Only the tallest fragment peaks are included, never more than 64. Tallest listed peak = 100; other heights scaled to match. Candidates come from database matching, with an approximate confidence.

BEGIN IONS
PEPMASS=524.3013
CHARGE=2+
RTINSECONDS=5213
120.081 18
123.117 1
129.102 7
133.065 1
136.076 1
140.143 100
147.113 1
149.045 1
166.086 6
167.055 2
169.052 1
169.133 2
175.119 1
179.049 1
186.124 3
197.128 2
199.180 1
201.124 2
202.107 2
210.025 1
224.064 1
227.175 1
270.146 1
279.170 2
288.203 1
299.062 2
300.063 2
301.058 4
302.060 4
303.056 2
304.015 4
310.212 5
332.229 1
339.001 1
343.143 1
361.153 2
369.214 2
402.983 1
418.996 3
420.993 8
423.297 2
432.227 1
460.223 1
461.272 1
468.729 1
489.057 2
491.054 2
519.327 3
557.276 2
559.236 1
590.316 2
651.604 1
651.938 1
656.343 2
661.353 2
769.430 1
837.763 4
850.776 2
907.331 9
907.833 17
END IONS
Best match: LSC(+57.02)VPVLIF
Probability correct: 90%
Competing matches: n/a
PTMs: carbamidomethylation on C3; Chemical formula: C50H82N10O12S; Error: +4.4 ppm; Explained intensity: 15%; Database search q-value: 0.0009; Protein match: ADP-ribosylation factor-like protein 3 (ARL3, P36405); Species: Homo sapiens
Assignments:
- 166.09: y1
- 279.17: y2
- 201.12: b2
- 361.15: b3
- 460.22: b4
- 557.28: b5
- 656.34: b6
- 769.43: b7
- 343.14: b3-18
- 432.23: a4
- 120.08: Imm-F

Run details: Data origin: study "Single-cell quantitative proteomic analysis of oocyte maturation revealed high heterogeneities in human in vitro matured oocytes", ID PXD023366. The sample originates from Homo sapiens. Experimental condition: material: oocyte (single cell); time: germinal vesicle stage; treatment: none (immature). The sample was digested using trypsin. The fragmentation method was HCD, and the measurements were made on Q Exactive HF.